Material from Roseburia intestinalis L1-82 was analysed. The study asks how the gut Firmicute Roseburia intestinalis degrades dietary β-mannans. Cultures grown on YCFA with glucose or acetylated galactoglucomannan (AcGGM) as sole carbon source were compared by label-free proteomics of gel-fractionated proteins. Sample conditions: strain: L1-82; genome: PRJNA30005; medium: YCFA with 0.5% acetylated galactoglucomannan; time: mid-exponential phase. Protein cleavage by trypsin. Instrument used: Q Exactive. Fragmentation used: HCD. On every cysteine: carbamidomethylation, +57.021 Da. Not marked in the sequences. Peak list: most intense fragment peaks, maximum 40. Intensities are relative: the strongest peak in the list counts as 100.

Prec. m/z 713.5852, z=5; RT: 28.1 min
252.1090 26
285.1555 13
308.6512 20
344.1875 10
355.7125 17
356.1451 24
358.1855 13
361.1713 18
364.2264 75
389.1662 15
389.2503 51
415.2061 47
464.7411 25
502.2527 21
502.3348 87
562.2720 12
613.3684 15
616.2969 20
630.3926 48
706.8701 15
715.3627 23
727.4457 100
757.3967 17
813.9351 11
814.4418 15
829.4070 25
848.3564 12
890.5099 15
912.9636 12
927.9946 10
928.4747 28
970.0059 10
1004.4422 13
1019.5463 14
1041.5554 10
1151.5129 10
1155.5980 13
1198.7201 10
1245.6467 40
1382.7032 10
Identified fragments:
| m/z | ion |
|---|---|
| 389.2503 | y3 |
| 502.3348 | y4 |
| 630.3926 | y5 |
| 727.4457 | y6 |
| 364.2264 | y6²⁺ |
| 890.5099 | y7 |
| 1019.5463 | y8 |
| 1245.6467 | y10 |
| 1382.7032 | y11 |
| 912.9636 | y15²⁺ |
| 252.1090 | b3 |
| 389.1662 | b4 |
| 502.2527 | b5 |
| 616.2969 | b6 |
| 308.6512 | b6²⁺ |
| 715.3627 | b7 |
| 358.1855 | b7²⁺ |
| 829.4070 | b8 |
| 415.2061 | b8²⁺ |
| 928.4747 | b9 |
| 464.7411 | b9²⁺ |
| 1041.5554 | b10 |
| 1155.5980 | b11 |
| 706.8701 | b13²⁺ |
| 757.3967 | b14²⁺ |
| 813.9351 | b15²⁺ |
| 927.9946 | b17²⁺ |
| 613.3684 | y5-NH3 |
| 355.7125 | y6-NH3²⁺ |
| 361.1713 | a4 |
| 356.1451 | internal PEE |
| 814.4418 | b15²⁺ isotope |
Peptide call: GGHHLNVNVLNKETLLDAQKHPEEYPQLTIR
Estimated confidence: 0.99
Competing matches: nothing close
PTMs: none
Theoretical neutral mass: 3562.8645 Da
Explained intensity: 91%
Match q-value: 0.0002
Source protein: Formate acetyltransferase (pflB, C7G8N9)
Protein's organism: Roseburia intestinalis
Precursor neutral mass: 3562.890 Da
Order taken from the database: G1-H3, K12-E13, A18-K20, P22-E23, T29-R31